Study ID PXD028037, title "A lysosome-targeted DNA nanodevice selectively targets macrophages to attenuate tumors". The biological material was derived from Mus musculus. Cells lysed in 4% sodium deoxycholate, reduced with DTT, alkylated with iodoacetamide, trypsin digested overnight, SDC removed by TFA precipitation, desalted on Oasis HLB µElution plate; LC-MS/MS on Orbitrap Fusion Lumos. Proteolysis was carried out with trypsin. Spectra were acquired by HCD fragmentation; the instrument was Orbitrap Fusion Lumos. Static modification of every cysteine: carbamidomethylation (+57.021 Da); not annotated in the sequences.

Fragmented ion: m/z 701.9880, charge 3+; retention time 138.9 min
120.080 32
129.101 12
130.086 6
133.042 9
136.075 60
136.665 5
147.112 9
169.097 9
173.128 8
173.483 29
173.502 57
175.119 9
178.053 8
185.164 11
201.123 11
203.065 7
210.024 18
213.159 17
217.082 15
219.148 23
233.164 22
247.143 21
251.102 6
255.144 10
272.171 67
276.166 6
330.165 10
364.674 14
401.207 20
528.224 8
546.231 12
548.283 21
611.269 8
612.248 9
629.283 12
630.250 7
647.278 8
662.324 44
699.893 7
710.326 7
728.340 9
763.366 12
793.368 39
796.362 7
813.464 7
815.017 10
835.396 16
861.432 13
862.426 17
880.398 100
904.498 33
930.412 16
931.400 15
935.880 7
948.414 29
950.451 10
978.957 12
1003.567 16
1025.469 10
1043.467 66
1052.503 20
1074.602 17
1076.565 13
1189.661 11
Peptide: QGCTVTVSDLYSMNFEPR 0.99
Calculated monoisotopic mass: 2102.9401 Da; Error: +1.0 ppm; Bond coverage: 11 of 17; Taxon: Mus musculus; Neutral mass: 2102.942 Da
Interpreted peaks: y1 at 175.119 | y2 at 272.171 | y3 at 401.207 | y4 at 548.283 | y5 at 662.324 | y6 at 793.368 | y7 at 880.398 | y8 at 1043.467 | b5 at 546.231 | b6 at 647.278 | b9 at 948.414 | y2-NH3 at 255.144 | y8-H2O at 1025.469 | b5-H2O at 528.224 | b6-H2O at 629.283 | b6-NH3 at 630.250 | b7-H2O at 728.340 | b9-H2O at 930.412 | b9-NH3 at 931.400 | TV-CO internal at 173.128 | TV internal at 201.123 | SD internal at 203.065 | YS internal at 251.102 | imm. F at 120.080 | imm. C(cam) at 133.042 | imm. Y at 136.075
Another precursor seems to contribute: SELAVSSELDLLK [z=2] - y1 at 147.112 | b2 at 217.082 | b3 at 330.165 | y8 at 904.498 | y9 at 1003.567 | y10 at 1074.602